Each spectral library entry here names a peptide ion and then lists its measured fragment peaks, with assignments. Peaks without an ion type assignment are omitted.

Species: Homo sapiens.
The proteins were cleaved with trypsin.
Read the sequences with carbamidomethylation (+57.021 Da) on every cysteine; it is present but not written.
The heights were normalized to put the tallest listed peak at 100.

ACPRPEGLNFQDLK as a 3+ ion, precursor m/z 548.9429
• (707.3782,100%) y12++
• (764.3949,23%) y6
• (650.3557,15%) y5
• (260.1966,12%) y2
• (537.2766,11%) int(PRPEG)
• (254.1616,7%) int(PR)
• (768.3490,5%) b7
• (658.8508,5%) y11++
• (505.2007,5%) int(NFQD)
• (232.0717,5%) b2
• (1160.5850,5%) y10
• (503.2822,4%) y4
• (382.7054,4%) y6++
• (778.8780,3%) y13-NH3++
Confidence: 99%